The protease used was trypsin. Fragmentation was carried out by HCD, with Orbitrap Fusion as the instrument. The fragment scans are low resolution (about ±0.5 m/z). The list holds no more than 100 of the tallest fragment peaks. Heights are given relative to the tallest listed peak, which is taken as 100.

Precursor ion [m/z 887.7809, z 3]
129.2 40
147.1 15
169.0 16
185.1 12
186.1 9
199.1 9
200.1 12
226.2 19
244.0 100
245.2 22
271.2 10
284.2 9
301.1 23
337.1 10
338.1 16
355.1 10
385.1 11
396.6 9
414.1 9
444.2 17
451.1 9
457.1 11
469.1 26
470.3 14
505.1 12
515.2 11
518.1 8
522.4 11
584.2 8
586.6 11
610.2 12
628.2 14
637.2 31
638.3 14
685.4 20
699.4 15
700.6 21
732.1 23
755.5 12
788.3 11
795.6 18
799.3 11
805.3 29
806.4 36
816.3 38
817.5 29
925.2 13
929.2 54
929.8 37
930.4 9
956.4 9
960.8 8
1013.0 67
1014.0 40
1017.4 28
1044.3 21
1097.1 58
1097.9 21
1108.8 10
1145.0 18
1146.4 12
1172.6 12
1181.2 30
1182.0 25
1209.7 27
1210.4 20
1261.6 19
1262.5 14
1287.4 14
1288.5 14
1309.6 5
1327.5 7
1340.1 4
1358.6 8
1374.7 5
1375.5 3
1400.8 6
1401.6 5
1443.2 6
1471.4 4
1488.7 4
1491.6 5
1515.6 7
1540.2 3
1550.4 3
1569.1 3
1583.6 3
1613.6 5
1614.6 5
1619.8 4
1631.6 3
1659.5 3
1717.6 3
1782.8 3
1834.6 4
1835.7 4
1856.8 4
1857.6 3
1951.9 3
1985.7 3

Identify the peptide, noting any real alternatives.
1) KATPAPAPAPEDDLDESEKALAAEPK [95%]
2) KAAPTPAPAPEDDLDESEKALAAEPK [5%]
More than one peptide fits the precursor and some of the fragments.

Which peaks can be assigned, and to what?
147.1 y1; 200.1 b2; 244.0 y2; 301.1 b3; 355.1 y3-H2O; 414.1 y8(2+); 444.2 y4; 451.1 b5-H2O; 469.1 b5; 515.2 y5; 522.4 y10(2+); 610.2 y6-H2O; 628.2 y6; 637.2 b7; 638.3 b7 iso1; 699.4 y7; 700.6 y13(2+); 755.5 y22(3+); 788.3 b9-NH3; 805.3 b9; 816.3 y15(2+); 929.2 y17(2+); 956.4 y9; 1013.0 y19(2+); 1017.4 b20(2+); 1097.1 y21(2+); 1145.0 b23(2+); 1146.4 b12; 1172.6 y11 or y23-NH3(2+); 1181.2 y23(2+); 1209.7 b24(2+); 1261.6 b13; 1262.5 b13 iso1; 1287.4 y12; 1288.5 y12 iso1; 1374.7 b14; 1375.5 b14 iso1; 1400.8 y13; 1401.6 y13 iso1; 1515.6 y14; 1613.6 y15-NH3; 1614.6 y15-NH3 iso1; 1834.6 b18; 1835.7 b18 iso1; 1856.8 y17; 1857.6 y17 iso1

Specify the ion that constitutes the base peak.
Peak at m/z 244.0, assigned y2: the last 2 residues (PK), charge 1+.

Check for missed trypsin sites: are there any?
The missed-cleavage count is 2, with no cut after K1 and K19.